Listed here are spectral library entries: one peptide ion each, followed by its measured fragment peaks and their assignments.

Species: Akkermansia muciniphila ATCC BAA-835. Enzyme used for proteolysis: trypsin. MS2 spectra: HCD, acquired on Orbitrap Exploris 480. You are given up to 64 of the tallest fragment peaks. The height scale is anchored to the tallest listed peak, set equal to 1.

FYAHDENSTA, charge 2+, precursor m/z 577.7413
m/z: 110.071 relInt: 0.26 id: Imm-H
m/z: 120.081 relInt: 1.00 id: Imm-F
m/z: 125.071 relInt: 0.09
m/z: 129.102 relInt: 0.24
m/z: 136.076 relInt: 0.38 id: Imm-Y
m/z: 143.081 relInt: 0.08
m/z: 147.113 relInt: 0.10
m/z: 161.092 relInt: 0.09 id: internal ST-CO
m/z: 171.077 relInt: 0.08 id: internal ST-H2O
m/z: 173.092 relInt: 0.15 id: y2-H2O
m/z: 173.128 relInt: 0.16
m/z: 175.119 relInt: 0.08
m/z: 177.102 relInt: 0.41
m/z: 189.087 relInt: 0.11 id: internal ST
m/z: 191.103 relInt: 0.50 id: y2
m/z: 201.123 relInt: 0.08
m/z: 205.097 relInt: 0.21
m/z: 209.104 relInt: 0.11 id: internal AH
m/z: 218.150 relInt: 0.25
m/z: 242.114 relInt: 0.15
m/z: 253.093 relInt: 0.10 id: internal HD
m/z: 283.144 relInt: 0.59 id: a2
m/z: 288.135 relInt: 0.18
m/z: 306.146 relInt: 0.20
m/z: 311.139 relInt: 0.16 id: b2
m/z: 324.130 relInt: 0.11 id: internal AHD
m/z: 439.177 relInt: 0.08 id: b7++
m/z: 451.177 relInt: 0.11
m/z: 453.173 relInt: 0.09 id: internal AHDE
m/z: 460.181 relInt: 0.14
m/z: 473.688 relInt: 0.15 id: b8-H2O++
m/z: 475.266 relInt: 0.13
m/z: 491.240 relInt: 0.11 id: a4
m/z: 496.177 relInt: 0.11 id: internal HDEN
m/z: 501.702 relInt: 0.10
m/z: 510.707 relInt: 0.08
m/z: 519.235 relInt: 0.16 id: b4
m/z: 560.302 relInt: 0.09
m/z: 565.198 relInt: 0.08
m/z: 567.215 relInt: 0.20
m/z: 568.306 relInt: 0.11
m/z: 616.238 relInt: 0.09
m/z: 634.262 relInt: 0.24 id: b5
m/z: 636.236 relInt: 0.15
m/z: 646.357 relInt: 0.08
m/z: 647.355 relInt: 0.16
m/z: 654.244 relInt: 0.09
m/z: 710.273 relInt: 0.07
m/z: 730.260 relInt: 0.11
m/z: 731.406 relInt: 0.08
m/z: 747.402 relInt: 0.19
m/z: 748.403 relInt: 0.51
m/z: 749.405 relInt: 0.58
m/z: 763.305 relInt: 0.30 id: b6
m/z: 799.300 relInt: 0.13
m/z: 832.324 relInt: 0.07
m/z: 847.474 relInt: 0.15
m/z: 848.476 relInt: 0.25
m/z: 877.348 relInt: 0.46 id: b7
m/z: 936.471 relInt: 0.15
m/z: 946.370 relInt: 0.49 id: b8-H2O
m/z: 948.526 relInt: 0.11
m/z: 949.523 relInt: 0.25
m/z: 964.380 relInt: 0.30 id: b8
Confidence in the match: high, 99%

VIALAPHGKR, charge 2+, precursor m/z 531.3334
m/z: 110.071 relInt: 0.09 id: Imm-H
m/z: 115.086 relInt: 0.02
m/z: 129.102 relInt: 0.06
m/z: 147.113 relInt: 0.05
m/z: 155.093 relInt: 0.02
m/z: 157.134 relInt: 0.05
m/z: 159.092 relInt: 0.04
m/z: 169.135 relInt: 0.02
m/z: 175.119 relInt: 0.14 id: y1
m/z: 185.131 relInt: 0.09
m/z: 185.165 relInt: 0.53 id: a2
m/z: 201.124 relInt: 0.05
m/z: 213.160 relInt: 0.32 id: b2
m/z: 215.115 relInt: 0.02
m/z: 244.166 relInt: 0.06
m/z: 249.099 relInt: 0.02
m/z: 249.150 relInt: 0.02
m/z: 254.149 relInt: 0.04
m/z: 256.166 relInt: 0.05 id: internal ALA
m/z: 260.197 relInt: 0.04
m/z: 266.125 relInt: 0.05
m/z: 272.162 relInt: 0.07
m/z: 284.197 relInt: 0.34 id: b3
m/z: 288.203 relInt: 0.03
m/z: 297.677 relInt: 0.13 id: y5++
m/z: 298.214 relInt: 0.03 id: internal IAL
m/z: 300.192 relInt: 0.03
m/z: 314.182 relInt: 0.07
m/z: 327.239 relInt: 0.02
m/z: 333.197 relInt: 0.08 id: y6++
m/z: 355.234 relInt: 0.08
m/z: 360.236 relInt: 0.05 id: y3
m/z: 361.198 relInt: 0.03
m/z: 361.247 relInt: 0.05
m/z: 367.234 relInt: 0.04
m/z: 369.246 relInt: 0.03
m/z: 369.288 relInt: 0.04 id: a4
m/z: 379.209 relInt: 0.02
m/z: 389.737 relInt: 0.07 id: y7++
m/z: 397.282 relInt: 0.07 id: b4
m/z: 425.257 relInt: 0.26 id: y8++
m/z: 468.321 relInt: 0.02 id: b5
m/z: 480.270 relInt: 0.02 id: y4-NH3
m/z: 481.799 relInt: 0.14 id: y9++
m/z: 487.300 relInt: 0.08
m/z: 497.292 relInt: 0.04 id: y4
m/z: 513.326 relInt: 0.03
m/z: 514.306 relInt: 0.04
m/z: 516.794 relInt: 0.04
m/z: 522.756 relInt: 0.03
m/z: 577.321 relInt: 0.04 id: y5-NH3
m/z: 594.347 relInt: 0.81 id: y5
m/z: 648.359 relInt: 0.02 id: y6-NH3
m/z: 659.382 relInt: 0.02
m/z: 665.384 relInt: 0.45 id: y6
m/z: 685.400 relInt: 0.17
m/z: 778.469 relInt: 0.30 id: y7
m/z: 788.430 relInt: 0.03
m/z: 798.483 relInt: 0.08
m/z: 832.483 relInt: 0.04 id: y8-NH3
m/z: 849.506 relInt: 1.00 id: y8
m/z: 875.458 relInt: 0.05
m/z: 926.546 relInt: 0.04
m/z: 962.592 relInt: 0.05 id: y9
Confidence in the match: high, 99%